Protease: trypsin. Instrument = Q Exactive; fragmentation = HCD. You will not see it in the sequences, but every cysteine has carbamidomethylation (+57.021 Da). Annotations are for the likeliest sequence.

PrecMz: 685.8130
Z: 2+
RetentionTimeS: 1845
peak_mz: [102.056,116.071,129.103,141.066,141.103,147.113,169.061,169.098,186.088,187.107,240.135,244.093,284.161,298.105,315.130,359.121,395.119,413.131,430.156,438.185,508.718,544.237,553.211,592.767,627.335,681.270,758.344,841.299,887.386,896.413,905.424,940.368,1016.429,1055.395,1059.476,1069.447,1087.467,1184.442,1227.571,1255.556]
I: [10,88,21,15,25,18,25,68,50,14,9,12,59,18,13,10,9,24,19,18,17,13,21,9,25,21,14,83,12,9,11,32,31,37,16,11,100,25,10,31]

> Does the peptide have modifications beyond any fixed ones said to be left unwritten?
No.

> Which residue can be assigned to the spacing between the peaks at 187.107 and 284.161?
The spacing of 97.054 matches proline (P), whose residue mass is 97.053.

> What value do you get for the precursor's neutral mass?
1369.611 Da; that is (m/z − 1.00728) times 2.

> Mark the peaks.
116.07,y1 +P
187.11,y2 +A
284.16,y3 +P
758.34,b7
887.39,b8 +E
1016.43,b9 +E
508.72,b9(2+)
1087.47,b10 +A
544.24,b10(2+)
592.77,b11(2+) +P
1255.56,b12 +A
169.10,y2-H2O
1069.45,b10-H2O
102.06,a1
1059.48,a10
240.14,internal-APA

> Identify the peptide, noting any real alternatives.
ERQASGEEEAPAP
Confidence: 99%
Other contenders: none found

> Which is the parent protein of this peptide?
Mitochondrial inner membrane m-AAA protease component paraplegin (Spg7, Q3ULF4), residues 769 to 781.

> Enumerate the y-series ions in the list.
y1, y2 and y3.

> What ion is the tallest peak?
m/z 1087.467 is labelled b10, which refers to the first 10 residues (ERQASGEEEA), charge 1+.